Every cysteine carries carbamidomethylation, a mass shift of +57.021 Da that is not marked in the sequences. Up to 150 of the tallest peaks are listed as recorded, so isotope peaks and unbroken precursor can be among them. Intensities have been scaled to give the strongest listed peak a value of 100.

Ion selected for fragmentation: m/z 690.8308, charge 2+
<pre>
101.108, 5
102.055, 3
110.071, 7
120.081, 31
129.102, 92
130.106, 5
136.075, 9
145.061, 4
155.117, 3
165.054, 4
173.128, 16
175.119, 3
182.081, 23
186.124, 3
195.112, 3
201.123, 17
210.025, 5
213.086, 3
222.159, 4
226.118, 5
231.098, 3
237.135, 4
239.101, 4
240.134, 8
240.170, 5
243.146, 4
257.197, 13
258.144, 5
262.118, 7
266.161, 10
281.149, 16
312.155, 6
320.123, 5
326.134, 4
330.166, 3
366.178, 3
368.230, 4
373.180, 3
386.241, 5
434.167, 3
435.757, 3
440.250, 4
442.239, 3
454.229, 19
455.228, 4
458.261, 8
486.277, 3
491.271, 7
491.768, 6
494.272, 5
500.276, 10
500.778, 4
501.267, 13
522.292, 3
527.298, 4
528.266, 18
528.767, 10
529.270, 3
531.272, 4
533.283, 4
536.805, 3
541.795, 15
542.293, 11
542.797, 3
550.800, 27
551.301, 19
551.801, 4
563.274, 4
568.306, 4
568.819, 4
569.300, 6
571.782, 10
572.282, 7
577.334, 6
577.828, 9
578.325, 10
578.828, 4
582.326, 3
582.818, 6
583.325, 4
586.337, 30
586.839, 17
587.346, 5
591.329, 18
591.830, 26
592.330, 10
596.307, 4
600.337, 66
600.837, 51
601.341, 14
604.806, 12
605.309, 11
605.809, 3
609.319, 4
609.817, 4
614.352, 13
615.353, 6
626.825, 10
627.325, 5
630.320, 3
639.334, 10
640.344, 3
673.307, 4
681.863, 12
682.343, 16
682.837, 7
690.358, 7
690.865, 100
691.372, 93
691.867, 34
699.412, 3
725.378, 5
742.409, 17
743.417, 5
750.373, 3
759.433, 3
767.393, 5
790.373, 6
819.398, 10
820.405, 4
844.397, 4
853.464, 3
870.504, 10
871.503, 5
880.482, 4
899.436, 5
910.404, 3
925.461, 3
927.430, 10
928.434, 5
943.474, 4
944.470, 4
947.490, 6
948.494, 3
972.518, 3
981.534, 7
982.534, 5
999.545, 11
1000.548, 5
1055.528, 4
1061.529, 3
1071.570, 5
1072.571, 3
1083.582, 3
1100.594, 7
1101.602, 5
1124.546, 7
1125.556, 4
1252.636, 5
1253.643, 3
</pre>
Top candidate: GDFNKEVHKSGY 0.99
Calculated monoisotopic mass: 1379.6470 Da
Precursor error: +0.0 ppm
Matched intensity: 19%
Bonds covered: 9 of 11
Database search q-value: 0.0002
Organism: Homo sapiens
Observed mass: 1379.647 Da
Stretches of unproven order: G1-D2, E6-V7
Assigned peaks: {"182.081": "y1", "239.101": "y2", "326.134": "y3", "454.229": "y4", "819.398": "y7", "947.490": "y8", "1061.529": "y9", "531.272": "y9 2+", "604.806": "y10 2+", "320.123": "b3", "434.167": "b4", "790.373": "b7", "927.430": "b8", "1055.528": "b9", "528.266": "b9 2+", "571.782": "b10 2+", "910.404": "b8-NH3", "1124.546": "b10-H2O", "563.274": "b10-NH3 2+", "145.061": "a2", "899.436": "a8", "366.178": "int EVH", "494.272": "int KEVH", "101.108": "imm. K", "102.055": "imm. E", "110.071": "imm. H", "120.081": "imm. F", "136.075": "imm. Y", "455.228": "y4 isotope", "528.767": "b9 2+ isotope", "529.270": "b9 2+ 2nd isotope", "572.282": "b10 2+ isotope", "605.309": "y10 2+ isotope", "605.809": "y10 2+ 2nd isotope", "820.405": "y7 isotope", "928.434": "b8 isotope", "948.494": "y8 isotope", "1125.556": "b10-H2O isotope"}
Probable co-eluting peptide: KKEDIQKETVY (2+), giving b2 257.197, y2 281.149, b3 386.241, b4 501.267, b5 614.352, y5 639.334, b6 742.409, y6 767.393, b7 870.504, y7 880.482, b8 999.545, b9 1100.594, y10 1252.636

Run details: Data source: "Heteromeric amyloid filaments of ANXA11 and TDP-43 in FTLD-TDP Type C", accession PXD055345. Biological source: Homo sapiens. Recorded for this sample: material: prefrontal cortex, sarkosyl-insoluble filament extract; clinical group: FTLD-TDP type C; extract: sarkosyl-insoluble, chymotrypsin digest; fraction: 1. Proteolysis was carried out with chymotrypsin. Mass spectrometer: Q Exactive Plus. Fragmentation method: HCD.